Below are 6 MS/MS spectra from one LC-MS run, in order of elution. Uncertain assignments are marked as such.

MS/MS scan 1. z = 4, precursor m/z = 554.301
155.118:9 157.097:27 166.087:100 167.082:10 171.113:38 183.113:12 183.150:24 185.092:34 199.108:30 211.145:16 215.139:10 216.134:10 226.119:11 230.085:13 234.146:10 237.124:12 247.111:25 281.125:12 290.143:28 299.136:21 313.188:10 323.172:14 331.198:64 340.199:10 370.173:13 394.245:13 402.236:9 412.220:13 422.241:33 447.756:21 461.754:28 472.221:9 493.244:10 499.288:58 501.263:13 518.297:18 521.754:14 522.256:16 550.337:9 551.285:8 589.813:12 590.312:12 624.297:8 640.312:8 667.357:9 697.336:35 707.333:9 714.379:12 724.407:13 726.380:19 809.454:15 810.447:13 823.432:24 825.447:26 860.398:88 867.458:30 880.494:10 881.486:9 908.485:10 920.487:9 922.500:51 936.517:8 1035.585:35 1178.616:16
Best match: LPTSSKPPGAVPSN[Ammonia-loss]ALTNPAPSK, probability 20% or LPTSSKPPGAVPSNALTN[Ammonia-loss]PAPSK, probability 10%
Marked peaks, assuming the first:
157.097  y3-18(2+)
183.150  a2
211.145  b2
216.134  y2-18
226.119  int PGA
234.146  y2
313.188  y3-18
323.172  int PPGA
331.198  y3
402.236  y4
422.241  int PPGAV
499.288  y5
518.297  b11(2+)
714.379  y7
809.454  y8-18
880.494  y9-18
908.485  y19(2+)
936.517  b10
1035.585  b11

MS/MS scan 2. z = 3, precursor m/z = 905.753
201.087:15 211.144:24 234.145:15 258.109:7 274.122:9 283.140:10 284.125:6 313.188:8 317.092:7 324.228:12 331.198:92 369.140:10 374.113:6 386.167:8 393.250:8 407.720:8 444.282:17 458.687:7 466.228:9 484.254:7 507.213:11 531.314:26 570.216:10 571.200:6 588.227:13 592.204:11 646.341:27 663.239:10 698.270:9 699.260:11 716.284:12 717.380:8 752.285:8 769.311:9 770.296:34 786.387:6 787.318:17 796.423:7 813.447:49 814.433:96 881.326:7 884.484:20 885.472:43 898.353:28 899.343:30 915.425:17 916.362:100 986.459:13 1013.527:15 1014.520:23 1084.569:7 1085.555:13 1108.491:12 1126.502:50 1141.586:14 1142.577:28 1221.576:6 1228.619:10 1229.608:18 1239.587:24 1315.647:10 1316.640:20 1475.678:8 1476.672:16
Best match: QGAESDQAEPIIC[Carbamidomethyl]SSGAEAPAN[Deamidated]SLPSK, probability 99%
Chemical formula: C111H179N31O46S; Protein match: Mitochondrial antiviral-signaling protein (MAVS, Q7Z434); Stretches of unproven order: Q1-E4, S5-D6, P10-I11, S26-K27
Marked peaks:
201.087  int AE
211.144  int PI
234.145  y2
258.109  int GAE
274.122  int IC[Carbamidomethyl]
284.125  int PAN[Deamidated]
313.188  y3-18
324.228  int PII
331.198  y3
369.140  b4-17
386.167  b4
407.720  y8(2+)
444.282  y4
531.314  y5
570.216  b6-18
571.200  b6-17
588.227  b6
646.341  y6
698.270  b7-18
699.260  b7-17
716.284  b7
717.380  y7
769.311  b8-18
770.296  b8-17
787.318  b8
796.423  y8-18
814.433  y8
885.472  y9
898.353  b9-18
899.343  b9-17
916.362  b9
1014.520  y10
1085.555  y11
1108.491  b11-18
1126.502  b11
1142.577  y12
1221.576  b12-18
1229.608  y13
1239.587  b12
1316.640  y14
1476.672  y15

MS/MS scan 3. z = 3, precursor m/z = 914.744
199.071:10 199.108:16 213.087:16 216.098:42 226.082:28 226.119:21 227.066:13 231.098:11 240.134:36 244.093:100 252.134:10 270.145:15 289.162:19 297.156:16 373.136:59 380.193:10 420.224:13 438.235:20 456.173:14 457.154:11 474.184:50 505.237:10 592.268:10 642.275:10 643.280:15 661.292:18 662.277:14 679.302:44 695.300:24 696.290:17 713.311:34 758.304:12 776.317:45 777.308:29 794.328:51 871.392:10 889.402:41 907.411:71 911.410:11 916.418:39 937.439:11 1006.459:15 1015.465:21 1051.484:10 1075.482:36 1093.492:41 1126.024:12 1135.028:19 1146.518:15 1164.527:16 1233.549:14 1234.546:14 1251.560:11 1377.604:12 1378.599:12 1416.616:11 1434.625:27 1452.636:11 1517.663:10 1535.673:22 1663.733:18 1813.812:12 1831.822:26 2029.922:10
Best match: none found

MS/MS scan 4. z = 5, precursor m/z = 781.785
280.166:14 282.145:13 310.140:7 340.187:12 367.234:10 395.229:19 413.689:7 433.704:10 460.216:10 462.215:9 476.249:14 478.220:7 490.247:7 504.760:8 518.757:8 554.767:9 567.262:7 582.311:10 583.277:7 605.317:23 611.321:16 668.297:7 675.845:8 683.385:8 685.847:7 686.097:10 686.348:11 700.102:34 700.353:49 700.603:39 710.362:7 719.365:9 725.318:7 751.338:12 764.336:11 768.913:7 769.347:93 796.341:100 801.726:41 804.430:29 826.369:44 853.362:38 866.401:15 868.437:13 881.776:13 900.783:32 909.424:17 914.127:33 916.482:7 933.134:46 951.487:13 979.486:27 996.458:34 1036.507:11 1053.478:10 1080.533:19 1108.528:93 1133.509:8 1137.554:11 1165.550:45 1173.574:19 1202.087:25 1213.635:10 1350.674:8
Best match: TSDRPPDPLEPPSLPAE[Carbamidomethyl]RPGPPTPAAAHSIPYNSC[Carbamidomethyl]R, probability 25% or TSDRPPDPLE[Carbamidomethyl]PPSLPAERPGPPTPAAAHSIPYNSC[Carbamidomethyl]R, probability 5%
Marked peaks, assuming the first:
282.145  int PPS
310.140  int PPD
340.187  int PLE
395.229  int PPSL
433.704  b8(2+)
460.216  b4
490.247  b9(2+)
554.767  b10(2+)
567.262  y9(2+)
751.338  b7-18
769.347  b7
796.341  y6
801.726  y22(3+)
866.401  b8
868.437  y24(3+)
900.783  y25(3+)
909.424  y7
933.134  y26(3+)
951.487  a9
979.486  b9
996.458  y8
1080.533  a10
1108.528  b10
1133.509  y9
1202.087  y22(2+)
1350.674  y25(2+)

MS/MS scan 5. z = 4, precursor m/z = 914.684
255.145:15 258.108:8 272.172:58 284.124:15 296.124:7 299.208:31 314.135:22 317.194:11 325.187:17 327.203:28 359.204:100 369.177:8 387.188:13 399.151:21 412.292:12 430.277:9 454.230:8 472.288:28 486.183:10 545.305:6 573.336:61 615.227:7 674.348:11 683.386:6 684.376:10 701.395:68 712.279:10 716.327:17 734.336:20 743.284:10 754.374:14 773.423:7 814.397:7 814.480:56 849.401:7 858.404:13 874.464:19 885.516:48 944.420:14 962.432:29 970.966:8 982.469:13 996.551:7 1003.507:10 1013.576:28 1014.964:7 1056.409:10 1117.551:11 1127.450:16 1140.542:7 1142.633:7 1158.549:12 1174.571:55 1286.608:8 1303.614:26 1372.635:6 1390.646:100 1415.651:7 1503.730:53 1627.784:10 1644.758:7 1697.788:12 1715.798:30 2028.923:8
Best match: EKEPSYPMPVQETQAPESPGEN[Deamidated]SEQALQTLSPR, probability 90%
Chemical formula: C155H243N41O59S; Protein match: Mitochondrial antiviral-signaling protein (MAVS, Q7Z434); Stretches of unproven order: E1-E3, P4-Y6, P7-M8, P9-V10, T13-Q14, P16-S18, P19-E24, P32-R33
Marked peaks:
255.145  y2-17
258.108  int QE
272.172  y2
284.124  int PGE
296.124  int EPS-18
314.135  int EPS
325.187  int PVQ
359.204  y3
369.177  b3-18
387.188  b3
399.151  int PGEN[Deamidated]
454.230  int PVQE
472.288  y4
486.183  int PGEN[Deamidated]S
573.336  y5
615.227  int PGEN[Deamidated]SE
683.386  y6-18
701.395  y6
716.327  b6-18
734.336  b6
814.397  y15(2+)
814.480  y7
849.401  b15-18(2+)
858.404  b15(2+)
885.516  y8
944.420  b8-18
962.432  b8
970.966  y18(2+)
996.551  y9-17
1013.576  y9
1014.964  b18(2+)
1140.542  b10-18
1158.549  b10
1286.608  b11
1415.651  b12
1627.784  y15
1644.758  b14
1697.788  b15-18
1715.798  b15
2028.923  b18

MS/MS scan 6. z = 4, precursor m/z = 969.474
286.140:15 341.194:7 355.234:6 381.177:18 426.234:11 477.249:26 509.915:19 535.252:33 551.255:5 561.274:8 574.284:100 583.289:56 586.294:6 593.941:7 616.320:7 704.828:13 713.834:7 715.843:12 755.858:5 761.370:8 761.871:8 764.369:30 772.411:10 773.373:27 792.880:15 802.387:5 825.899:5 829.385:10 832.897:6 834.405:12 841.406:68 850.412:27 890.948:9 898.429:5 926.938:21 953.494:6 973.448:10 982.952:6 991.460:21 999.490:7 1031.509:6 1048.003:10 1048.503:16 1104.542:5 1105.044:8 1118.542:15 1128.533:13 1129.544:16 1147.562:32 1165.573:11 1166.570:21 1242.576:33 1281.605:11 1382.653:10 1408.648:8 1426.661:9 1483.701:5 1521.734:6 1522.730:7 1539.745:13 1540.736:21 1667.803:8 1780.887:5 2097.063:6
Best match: SEGTFGIHVAENPSIQLLEGNPGPPADPD[Dehydrated]GGPRPQADR, probability 45% or SEGTFGIHVAENPSIQLLEGNPGPPAD[Dehydrated]PDGGPRPQADR, probability 40%
Protein match: Mitochondrial antiviral-signaling protein (MAVS, Q7Z434)
Marked peaks, assuming the first:
355.234  int IQL
381.177  int PPAD
426.234  int PSIQ
477.249  y9(2+)
509.915  y15(3+)
535.252  int PGPPAD
561.274  y17(3+)
574.284  y11(2+)
586.294  y5
704.828  b14-18(2+)
713.834  b14(2+)
715.843  y14(2+)
755.858  y15-17(2+)
761.370  b15-18(2+)
761.871  b15-18(2+)+i
764.369  y15(2+)
792.880  y16(2+)
825.899  b16-17(2+)
829.385  b8
832.897  y17-17(2+)
834.405  b16(2+)
841.406  y17(2+)
890.948  b17(2+)
898.429  y18(2+)
926.938  y19(2+)
953.494  y9
982.952  y20-17(2+)
991.460  y20(2+)
999.490  b10
1031.509  b20-18(2+)
1048.003  y21(2+)
1048.503  y21(2+)+i
1104.542  y22(2+)
1105.044  y22(2+)+i
1128.533  b11
1129.544  b34(3+)
1147.562  y11
1165.573  b23-18(2+)
1242.576  b12
1408.648  b14-18
1426.661  b14
1521.734  b15-18
1522.730  b15-17
1539.745  b15
1540.736  b15+i
1667.803  b16
1780.887  b17

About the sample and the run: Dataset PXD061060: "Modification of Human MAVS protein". The material is from Homo sapiens. Recorded for this sample: strain: HEK293; material: immunoprecipitated MAVS protein gel band; genotype: MAVS overexpression (plasmid transfection); time: 24 h after transfection; extract: MAVS immunoprecipitation, in-gel trypsin digest. Cleaved with trypsin. The peptide ions were fragmented by HCD; the mass spectrometer was Orbitrap Exploris 480.